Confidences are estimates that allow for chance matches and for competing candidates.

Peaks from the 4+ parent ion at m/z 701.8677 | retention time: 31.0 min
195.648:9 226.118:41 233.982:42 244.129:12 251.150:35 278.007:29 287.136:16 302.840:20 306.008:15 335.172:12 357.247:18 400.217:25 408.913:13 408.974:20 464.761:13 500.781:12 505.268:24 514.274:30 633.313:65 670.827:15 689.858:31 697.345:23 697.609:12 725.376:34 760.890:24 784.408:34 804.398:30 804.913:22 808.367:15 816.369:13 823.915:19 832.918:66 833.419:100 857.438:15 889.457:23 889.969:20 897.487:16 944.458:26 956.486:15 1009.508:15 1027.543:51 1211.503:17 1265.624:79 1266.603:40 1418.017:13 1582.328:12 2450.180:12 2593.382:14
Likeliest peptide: DKPKLSASEALGSAALPSHSSAISQHSK
Estimated probability: 90%
Close rivals: nothing close
Mods: none | Formula: C119H198N36O42 | Theoretical neutral mass: 2803.4464 Da | Bonds covered: 9 of 27 | Taxon: Mus musculus | Observed mass: 2803.442 Da | Residues the ladder does not order: D1-K2, P3-A10, P17-S20, S21-K28
Peaks accounted for: b2-H2O 226.118, b2 244.129, int. GSAA 287.136, int. AISQ 400.217, b10-H2O^2+ 505.268, b10^2+ 514.274, y12^2+ 633.313, y13^2+ 689.858, precursor-NH3^4+ 697.609, y14^2+ 725.376, y15^2+ 760.890, y16^2+ 804.398, y17-H2O^2+ 823.915, y17^2+ 832.918, y17^2+ iso1 833.419, y8 857.438, y18^2+ 889.457, b21-NH3^2+ 1009.508, b10 1027.543, y12 1265.624

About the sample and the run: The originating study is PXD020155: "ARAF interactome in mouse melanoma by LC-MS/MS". The sample analysed here came from Mus musculus. Conditions of this sample: strain: NRAS-mutated mouse melanoma cells; material: cultured melanoma cells; medium: HAM F-12 with 10% fetal bovine serum; extract: anti-ARAF immunoprecipitation, on-bead tryptic digest. Proteins were proteolysed with trypsin. Fragmentation: HCD; instrument: Q Exactive HF-X.